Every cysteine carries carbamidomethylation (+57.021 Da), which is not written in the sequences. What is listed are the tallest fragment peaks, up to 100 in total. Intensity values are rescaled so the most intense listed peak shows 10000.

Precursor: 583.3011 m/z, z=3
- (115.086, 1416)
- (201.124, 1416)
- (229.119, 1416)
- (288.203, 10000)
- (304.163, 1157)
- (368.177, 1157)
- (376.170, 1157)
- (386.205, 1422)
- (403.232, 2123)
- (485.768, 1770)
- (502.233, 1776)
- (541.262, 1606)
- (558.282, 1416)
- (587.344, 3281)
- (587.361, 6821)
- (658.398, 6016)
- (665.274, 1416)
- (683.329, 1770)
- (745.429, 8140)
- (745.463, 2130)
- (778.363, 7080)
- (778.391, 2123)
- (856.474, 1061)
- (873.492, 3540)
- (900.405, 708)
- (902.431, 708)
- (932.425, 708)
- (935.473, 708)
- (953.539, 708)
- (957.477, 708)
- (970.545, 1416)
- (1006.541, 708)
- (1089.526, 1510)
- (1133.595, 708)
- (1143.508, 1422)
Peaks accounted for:
* 288.203 = y2
* 745.429 = y7
* 778.363 = b6
* 658.398 = y6
* 873.492 = y8
* 587.344 = y5
* 403.232 = y3
* 778.391 = b14-H2O++
* 502.233 = b8++
* 485.768 = y9++
* 386.205 = y3-NH3
* 201.124 = a2
* 229.119 = b2
* 970.545 = y9
* 1133.595 = y10
Interpretation: IDKEEYPQSAAIDLR
Confidence: 99%
Modified residues: none
Elemental formula: C76H122N20O27
Theoretical neutral mass: 1746.8788 Da
Precursor error: +1.5 ppm
Share of listed intensity explained: 64%
Neutral mass: 1746.881 Da
Termini: one end was not made by the enzyme
Residues the ladder does not order: I1-D2, K3-E5, A11-I12, L14-R15

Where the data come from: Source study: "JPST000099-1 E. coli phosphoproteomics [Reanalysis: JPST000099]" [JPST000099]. This one is from Escherichia coli. Sample conditions: extract: phosphopeptide enrichment. enzyme=trypsin. Source instrument: TripleTOF 5600.